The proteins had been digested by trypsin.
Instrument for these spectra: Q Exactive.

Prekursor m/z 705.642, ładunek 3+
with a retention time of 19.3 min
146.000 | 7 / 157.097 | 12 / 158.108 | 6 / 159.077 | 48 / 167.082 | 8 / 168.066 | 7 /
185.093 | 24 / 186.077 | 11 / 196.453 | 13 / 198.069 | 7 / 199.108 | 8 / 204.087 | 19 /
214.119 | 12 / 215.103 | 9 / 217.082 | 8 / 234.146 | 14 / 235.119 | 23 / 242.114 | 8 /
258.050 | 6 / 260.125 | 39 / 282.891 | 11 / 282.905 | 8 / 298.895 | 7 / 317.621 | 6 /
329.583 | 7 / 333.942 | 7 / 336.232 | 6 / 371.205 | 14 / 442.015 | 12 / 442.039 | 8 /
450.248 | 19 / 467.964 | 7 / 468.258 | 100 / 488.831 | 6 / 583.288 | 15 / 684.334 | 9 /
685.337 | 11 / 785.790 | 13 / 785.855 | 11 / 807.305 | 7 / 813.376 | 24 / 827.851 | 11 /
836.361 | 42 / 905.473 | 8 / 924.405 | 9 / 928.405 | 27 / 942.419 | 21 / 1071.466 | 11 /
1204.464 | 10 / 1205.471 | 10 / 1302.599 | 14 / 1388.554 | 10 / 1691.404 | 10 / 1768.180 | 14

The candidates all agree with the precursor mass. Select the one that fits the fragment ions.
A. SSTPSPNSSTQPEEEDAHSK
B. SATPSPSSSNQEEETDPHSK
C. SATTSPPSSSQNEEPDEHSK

Answer: B
Compare the matched b and y ions: 2 for A, 12 for B and 5 for C.

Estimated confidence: 99%
Peak assignments:
  234.146 y2
  371.205 y3
  468.258 y4
  583.288 y5
  684.334 y6
  813.376 y7
  942.419 y8
  1071.466 y9
  836.361 y15(2+)
  928.405 y17(2+)
  159.077 b2
  260.125 b3
  450.248 y4-H2O
  924.405 y8-H2O
  827.851 y15-NH3(2+)
  242.114 b3-H2O
  157.097 PS-CO internal
  167.082 PS-H2O internal
  185.093 PS internal
  199.108 TP internal
  217.082 TD internal
  235.119 PH internal